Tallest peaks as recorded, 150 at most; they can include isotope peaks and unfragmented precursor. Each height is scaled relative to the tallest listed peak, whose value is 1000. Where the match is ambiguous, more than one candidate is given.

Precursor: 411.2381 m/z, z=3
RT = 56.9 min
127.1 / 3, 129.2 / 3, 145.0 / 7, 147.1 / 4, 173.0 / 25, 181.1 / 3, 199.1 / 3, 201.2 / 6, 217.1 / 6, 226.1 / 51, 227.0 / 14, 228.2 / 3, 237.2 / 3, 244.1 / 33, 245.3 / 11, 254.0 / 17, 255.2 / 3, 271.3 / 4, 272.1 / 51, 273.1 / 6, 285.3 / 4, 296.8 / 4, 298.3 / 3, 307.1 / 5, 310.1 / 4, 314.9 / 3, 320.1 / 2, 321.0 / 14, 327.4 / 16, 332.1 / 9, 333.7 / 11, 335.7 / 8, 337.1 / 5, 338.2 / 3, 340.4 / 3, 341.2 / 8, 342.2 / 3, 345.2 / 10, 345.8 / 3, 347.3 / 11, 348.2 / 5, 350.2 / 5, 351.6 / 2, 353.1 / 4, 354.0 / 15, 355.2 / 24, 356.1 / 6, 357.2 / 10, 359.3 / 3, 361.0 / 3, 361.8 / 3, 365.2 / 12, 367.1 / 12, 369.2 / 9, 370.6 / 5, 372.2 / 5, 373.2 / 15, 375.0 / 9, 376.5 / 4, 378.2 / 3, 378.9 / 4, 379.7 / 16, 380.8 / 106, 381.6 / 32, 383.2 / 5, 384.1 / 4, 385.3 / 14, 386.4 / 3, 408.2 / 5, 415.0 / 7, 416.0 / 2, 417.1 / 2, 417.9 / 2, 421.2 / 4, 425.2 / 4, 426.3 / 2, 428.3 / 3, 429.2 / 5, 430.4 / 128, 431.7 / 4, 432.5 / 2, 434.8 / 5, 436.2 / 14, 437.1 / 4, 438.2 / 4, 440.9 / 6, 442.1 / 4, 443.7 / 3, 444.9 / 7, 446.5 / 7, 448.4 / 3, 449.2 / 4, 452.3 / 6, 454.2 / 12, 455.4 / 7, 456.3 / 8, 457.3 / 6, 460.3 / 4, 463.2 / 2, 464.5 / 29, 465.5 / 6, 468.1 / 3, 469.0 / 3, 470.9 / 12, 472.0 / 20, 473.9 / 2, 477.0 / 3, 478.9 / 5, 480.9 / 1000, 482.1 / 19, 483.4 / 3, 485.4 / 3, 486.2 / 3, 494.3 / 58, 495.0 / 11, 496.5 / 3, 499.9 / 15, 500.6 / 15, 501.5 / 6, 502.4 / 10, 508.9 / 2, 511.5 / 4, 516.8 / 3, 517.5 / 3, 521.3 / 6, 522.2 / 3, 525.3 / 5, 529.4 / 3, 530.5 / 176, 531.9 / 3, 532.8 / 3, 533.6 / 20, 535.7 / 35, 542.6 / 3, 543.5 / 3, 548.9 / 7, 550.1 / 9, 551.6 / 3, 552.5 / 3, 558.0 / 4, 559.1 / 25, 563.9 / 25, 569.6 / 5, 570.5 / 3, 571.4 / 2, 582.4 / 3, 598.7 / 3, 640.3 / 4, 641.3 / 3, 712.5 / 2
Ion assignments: y7^2 at 380.8; y8^2 at 430.4; y9^2 at 480.9; y10^2 at 530.5; y11^2 at 559.1; b2 at 173.0; b3 at 272.1; b4-H2O at 355.2; a3 at 244.1; b4-H2O isotope at 356.1
Peptide call: DGVTVARSVSLK
Chance of being right: 99%
Close rivals: nothing close
Chemical formula: C52H94N16O18; Monoisotopic mass: 1230.6932 Da; Precursor error: -0.6 ppm; Explained intensity: 60%; Backbone bonds with an ion: 5 of 11; From protein: Heat shock protein 60, mitochondrial (hsp60, Q09864); Protein's organism: Schizosaccharomyces pombe

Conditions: Organism(s): Schizosaccharomyces pombe OY26. The sample: strain: oy26; material: whole cell lysate; extract: in-gel digest with AspN. Proteins were cut into peptides with Asp-N. Run on LTQ Orbitrap Elite, fragmented with CID. Expect fragment mass errors of up to 0.5 m/z.